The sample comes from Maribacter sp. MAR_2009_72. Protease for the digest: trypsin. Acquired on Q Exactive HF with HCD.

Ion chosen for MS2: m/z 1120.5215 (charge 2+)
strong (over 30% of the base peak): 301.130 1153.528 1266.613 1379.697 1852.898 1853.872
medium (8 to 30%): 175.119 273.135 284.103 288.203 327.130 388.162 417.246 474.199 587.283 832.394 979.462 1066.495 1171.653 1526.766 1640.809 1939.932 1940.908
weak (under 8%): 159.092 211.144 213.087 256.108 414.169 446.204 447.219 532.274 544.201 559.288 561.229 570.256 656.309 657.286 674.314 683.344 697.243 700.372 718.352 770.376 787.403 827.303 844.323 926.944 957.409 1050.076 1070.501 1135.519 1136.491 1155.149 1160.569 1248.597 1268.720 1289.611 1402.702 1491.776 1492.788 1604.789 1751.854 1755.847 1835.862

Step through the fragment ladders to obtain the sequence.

Charge 2+ and m/z 1120.5215 put the neutral mass of the precursor at 2239.028 Da.

The y ions, taken from the C-terminus, build up from water plus a proton (19.018):
y1 175.119: +156.101 = R
y2 288.203: +113.084 = L/I
y3 417.246: +129.043 = E
y4 532.274: +115.028 = D
y5 718.352: +186.078 = W
y6 832.394: +114.042 = N
y7 979.462: +147.068 = F
y8 1066.495: +87.033 = S
y9 1153.528: +87.033 = S
y10 1266.613: +113.085 = L/I
y11 1379.697: +113.084 = L/I
y12 1526.766: +147.069 = F
y13 1640.809: +114.043 = N
y14 1755.847: +115.038 = D
y15 1852.898: +97.051 = P
y16 1939.932: +87.034 = S
Last y ion to whole peptide (MH+): 300.10 = a gap, perhaps H + Y, or N + W

b series, N-terminal end first, starting from the mass of a proton (1.007):
b2 301.130: +300.123 = a gap, perhaps H + Y, or N + W
b3 388.162: +87.032 = S

Together the steps give [300.123]SPDNFLLSSFNWDELR, with each open stretch written as its mass. L is written for L/I.

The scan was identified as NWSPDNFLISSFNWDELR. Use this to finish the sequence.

300.123 = NW (calculated 300.122)
Peptide mass: 2239.033 Da (calculated).

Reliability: 99%
Assignments: 1153.528 is y9 | 1266.613 is y10 | 1852.898 is y15 | 1379.697 is y11 | 301.130 is b2 | 1066.495 is y8 | 284.103 is b2-NH3 | 273.135 is a2 | 1526.766 is y12 | 832.394 is y6 | 979.462 is y7 | 327.130 is internal-PDN | 1939.932 is y16 | 388.162 is b3 | 417.246 is y3 | 1640.809 is y13 | 587.283 is internal-PDNFL | 474.199 is internal-PDNF | 288.203 is y2 | 175.119 is y1 | 159.092 is imm W | 844.323 is b7-NH3 | 532.274 is y4 | 718.352 is y5 | 957.409 is b8-NH3 | 1755.847 is y14 | 700.372 is internal-PDNFLI | 926.944 is y15²⁺ | 1070.501 is b9-NH3 | 213.087 is internal-PD | 1135.519 is y9-H2O | 1835.862 is y15-NH3 | 1248.597 is y10-H2O